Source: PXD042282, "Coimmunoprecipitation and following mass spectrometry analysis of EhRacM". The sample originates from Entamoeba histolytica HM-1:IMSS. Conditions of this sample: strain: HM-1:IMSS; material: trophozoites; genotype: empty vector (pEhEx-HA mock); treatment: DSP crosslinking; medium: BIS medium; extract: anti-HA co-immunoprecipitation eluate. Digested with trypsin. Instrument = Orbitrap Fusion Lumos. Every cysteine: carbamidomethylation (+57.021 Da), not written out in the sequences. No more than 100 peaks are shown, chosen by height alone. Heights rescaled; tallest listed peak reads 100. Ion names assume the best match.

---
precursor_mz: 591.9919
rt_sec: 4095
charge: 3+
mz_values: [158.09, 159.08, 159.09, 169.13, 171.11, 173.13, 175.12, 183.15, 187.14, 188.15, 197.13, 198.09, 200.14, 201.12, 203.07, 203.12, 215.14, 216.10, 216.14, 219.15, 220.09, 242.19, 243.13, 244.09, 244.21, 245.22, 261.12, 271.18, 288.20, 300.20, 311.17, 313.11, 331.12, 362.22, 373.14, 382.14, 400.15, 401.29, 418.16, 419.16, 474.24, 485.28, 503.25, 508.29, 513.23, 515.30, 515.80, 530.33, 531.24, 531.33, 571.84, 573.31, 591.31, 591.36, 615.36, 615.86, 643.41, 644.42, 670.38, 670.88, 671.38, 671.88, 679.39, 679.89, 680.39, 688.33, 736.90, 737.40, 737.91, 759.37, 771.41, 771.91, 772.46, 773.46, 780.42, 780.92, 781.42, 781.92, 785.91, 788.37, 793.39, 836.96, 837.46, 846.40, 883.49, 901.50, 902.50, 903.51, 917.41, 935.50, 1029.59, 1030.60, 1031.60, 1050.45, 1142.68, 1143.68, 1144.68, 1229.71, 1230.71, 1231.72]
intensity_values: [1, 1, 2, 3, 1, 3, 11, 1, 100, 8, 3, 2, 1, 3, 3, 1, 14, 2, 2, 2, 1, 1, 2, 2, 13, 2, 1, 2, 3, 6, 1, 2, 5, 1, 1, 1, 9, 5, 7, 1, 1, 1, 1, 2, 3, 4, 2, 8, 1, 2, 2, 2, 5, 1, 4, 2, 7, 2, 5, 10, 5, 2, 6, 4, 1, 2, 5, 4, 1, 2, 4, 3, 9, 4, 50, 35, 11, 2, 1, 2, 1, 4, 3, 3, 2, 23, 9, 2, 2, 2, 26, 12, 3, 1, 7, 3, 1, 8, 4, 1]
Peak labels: y1-NH3 (158.09), int LS-CO (173.13), y1 (175.12), a2 (187.14), a2 iso1 (188.15), b2-H2O (197.13), int QS-H2O (198.09), int LS (201.12), int SD (203.07), b2 (215.14), int QS (216.10), b2 iso1 (216.14), int IK (242.19), int EI (243.13), int DQ (244.09), y2-NH3 (271.18), y2 (288.20), int SDQ-H2O (313.11), int SDQ (331.12), y3 (401.29), int SDQS (418.16), int SDQS iso1 (419.16), y8²⁺ (515.30), y8²⁺ iso1 (515.80), y4 (530.33), y4 iso1 (531.33), y9²⁺ (571.84), y10²⁺ (615.36), y10²⁺ iso1 (615.86), y5 (643.41), y5 iso1 (644.42), y11-H2O²⁺ (670.38), y11-NH3²⁺ (670.88), y11-NH3²⁺ iso1 (671.38), y11-NH3²⁺ iso2 (671.88), y11²⁺ (679.39), y11²⁺ iso1 (679.89), y11²⁺ iso2 (680.39), y12²⁺ (736.90), y12²⁺ iso1 (737.40), y12²⁺ iso2 (737.91), y13-H2O²⁺ (771.41), y13-H2O²⁺ iso1 (771.91), y6 (772.46), y6 iso1 (773.46), y13²⁺ (780.42), y13²⁺ iso1 (780.92), y13²⁺ iso2 (781.42), y13²⁺ iso3 (781.92), y14²⁺ (836.96), y14²⁺ iso1 (837.46), y7-H2O (883.49), y7 (901.50), y7 iso1 (902.50), y7 iso2 (903.51), y8 (1029.59), y8 iso1 (1030.60), y8 iso2 (1031.60), y9 (1142.68), y9 iso1 (1143.68), y9 iso2 (1144.68), y10 (1229.71), y10 iso1 (1230.71), y10 iso2 (1231.72)
What it could be: {"TLSDQSIKEEIEILR": 0.99}
Formula: C76H132N20O28 | Calculated monoisotopic mass: 1772.9520 Da | Cleavages seen: 14 of 14 | From protein: SPRY domain-containing protein (EHI_166970, C4LY99) | Observed mass: 1772.954 Da | Order taken from the database: none
Looks chimeric with: FMFGVNAYSADVNNAR (3+, m/z 592.61): y4 (474.24), y5 (573.31), y6 (688.33), y7 (759.37), y8 (846.40)